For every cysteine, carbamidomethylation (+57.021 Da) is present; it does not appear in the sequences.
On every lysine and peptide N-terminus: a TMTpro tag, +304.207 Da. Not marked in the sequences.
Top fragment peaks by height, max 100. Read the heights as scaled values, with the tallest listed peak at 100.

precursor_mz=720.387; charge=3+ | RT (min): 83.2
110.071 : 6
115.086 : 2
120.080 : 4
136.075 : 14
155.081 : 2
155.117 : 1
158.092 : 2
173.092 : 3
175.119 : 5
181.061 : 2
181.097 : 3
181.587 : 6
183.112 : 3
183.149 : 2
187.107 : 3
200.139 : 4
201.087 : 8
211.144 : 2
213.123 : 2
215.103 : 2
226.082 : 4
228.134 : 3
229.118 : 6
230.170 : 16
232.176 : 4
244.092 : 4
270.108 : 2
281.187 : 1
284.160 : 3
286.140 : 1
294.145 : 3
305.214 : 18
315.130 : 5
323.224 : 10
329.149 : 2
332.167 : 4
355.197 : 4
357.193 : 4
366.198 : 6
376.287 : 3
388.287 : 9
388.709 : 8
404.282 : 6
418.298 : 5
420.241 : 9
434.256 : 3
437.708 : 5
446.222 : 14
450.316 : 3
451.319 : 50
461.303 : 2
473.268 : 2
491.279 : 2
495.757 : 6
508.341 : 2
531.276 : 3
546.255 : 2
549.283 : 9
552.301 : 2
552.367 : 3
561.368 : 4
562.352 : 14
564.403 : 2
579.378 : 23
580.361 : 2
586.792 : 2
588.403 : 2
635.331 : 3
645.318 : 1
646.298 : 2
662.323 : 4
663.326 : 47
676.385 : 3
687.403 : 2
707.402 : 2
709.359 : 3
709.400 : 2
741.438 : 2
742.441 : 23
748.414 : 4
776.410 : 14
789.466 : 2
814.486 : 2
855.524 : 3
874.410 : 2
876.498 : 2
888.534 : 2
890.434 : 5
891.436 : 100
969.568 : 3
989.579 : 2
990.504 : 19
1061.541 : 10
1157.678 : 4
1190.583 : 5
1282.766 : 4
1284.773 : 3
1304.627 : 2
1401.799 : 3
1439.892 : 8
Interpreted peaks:
451.32: y1 +K
579.38: y2 +Q
742.44: y3 +Y
855.52: y4 +L
969.57: y5 +N
420.24: b1 +D
549.28: b2 +E
663.33: b3 +N
776.41: b4 +I
891.44: b5 +D
990.50: b6 +V
1061.54: b7 +A
1190.58: b8 +E
1304.63: b9 +N
561.37: y2-18
562.35: y2-17
531.28: b2-18
645.32: b3-18
646.30: b3-17
874.41: b5-17
635.33: a3
748.41: a4
173.09: internal AE-28
187.11: internal DV-28
200.14: internal NI-28
201.09: internal AE
215.10: internal DV
226.08: internal EN-18
228.13: internal NI
229.12: internal ID
244.09: internal EN
286.14: internal DVA
315.13: internal AEN
136.08: immonium Y
305.21: tag ion
Putative peptide: DENIDVAENLYQK (confidence 99%)
Mods: only the fixed ones
Calculated monoisotopic mass: 2158.1403 Da
Bond coverage: 12 of 12
Protein: Glycoprotein-N-acetylgalactosamine 3-beta-galactosyltransferase 1 (C1galt1, Q9JJ06)
Species: Mus musculus
Measured neutral mass: 2158.139 Da
Residues the ladder does not order: none

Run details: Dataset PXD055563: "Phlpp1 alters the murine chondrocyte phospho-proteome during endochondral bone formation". Sample origin: Mus musculus. The sample: material: chondrocytes; extract: total protein (unenriched); fraction: 04. The protease used was trypsin. Run on Orbitrap Fusion Lumos.